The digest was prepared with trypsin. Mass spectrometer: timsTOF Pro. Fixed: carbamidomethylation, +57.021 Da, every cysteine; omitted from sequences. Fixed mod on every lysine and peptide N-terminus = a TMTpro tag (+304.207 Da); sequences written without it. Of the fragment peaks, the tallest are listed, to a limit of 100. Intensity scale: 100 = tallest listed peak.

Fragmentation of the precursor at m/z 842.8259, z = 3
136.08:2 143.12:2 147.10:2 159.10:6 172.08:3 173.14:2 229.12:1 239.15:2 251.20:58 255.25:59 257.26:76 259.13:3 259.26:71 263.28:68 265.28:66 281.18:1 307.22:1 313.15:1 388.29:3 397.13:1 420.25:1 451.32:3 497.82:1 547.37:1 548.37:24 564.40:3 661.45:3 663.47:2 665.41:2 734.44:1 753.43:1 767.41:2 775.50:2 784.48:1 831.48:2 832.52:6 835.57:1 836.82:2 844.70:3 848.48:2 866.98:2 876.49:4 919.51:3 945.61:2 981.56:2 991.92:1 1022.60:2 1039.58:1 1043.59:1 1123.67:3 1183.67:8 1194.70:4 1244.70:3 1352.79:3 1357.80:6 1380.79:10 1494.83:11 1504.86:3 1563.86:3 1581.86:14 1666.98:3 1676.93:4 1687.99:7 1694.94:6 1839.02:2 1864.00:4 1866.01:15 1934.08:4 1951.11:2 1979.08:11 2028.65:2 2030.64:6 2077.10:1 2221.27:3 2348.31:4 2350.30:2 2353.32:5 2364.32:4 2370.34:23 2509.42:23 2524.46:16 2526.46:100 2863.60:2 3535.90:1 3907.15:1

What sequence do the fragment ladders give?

The precursor ion (m/z 842.8259, charge 3+) has a neutral mass of 2525.456 Da.

y series read C-terminus first; origin at water plus a proton (19.018):
y1 451.32: +432.30 = K(+304.21)
y2 548.37: +97.05 = P
y3 661.45: +113.08 = L/I
y4 775.50: +114.05 = N
y5 832.52: +57.02 = G
y6 945.61: +113.09 = L/I
Gap between the last y ion and the whole peptide (MH+): 1580.85 = a stretch of undetermined residues

b series, N-terminal end first, starting from the mass of a proton (1.007):
b? 1123.67: +1122.66 = a stretch of undetermined residues
b? 1194.70: +71.03 = A
b? 1380.79: +186.09 = W
b? 1494.83: +114.04 = N
b? 1581.86: +87.03 = S
b? 1694.94: +113.08 = L/I
b? 1866.01: +171.07 = perhaps G + N (order unknown)
b? 1979.08: +113.07 = L/I
Last b ion to whole peptide (MH+, less water): 529.37 = perhaps K(+304.21) + P (order unknown)

These steps get as far as [1122.66]AWNSLGNLPK, leaving the gaps open. Read L as L or I.

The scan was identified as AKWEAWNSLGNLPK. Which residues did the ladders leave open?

1122.66 = [+304.2071]-AK[+304.2071]WE (calculated 1122.668)
Calculated mass 2525.458 Da; observed 2525.456 Da.

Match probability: 0.99
Explained peaks: {"451.32": "y1", "548.37": "y2", "661.45": "y3", "775.50": "y4", "832.52": "y5", "945.61": "y6", "497.82": "b3++", "1123.67": "b4", "1194.70": "b5", "1380.79": "b6", "1494.83": "b7", "1581.86": "b8", "1694.94": "b9", "876.49": "b10++", "1866.01": "b11", "1979.08": "b12", "1563.86": "b8-H2O", "1676.93": "b9-H2O", "1352.79": "a6", "836.82": "p-H2O+++", "2526.46": "p"}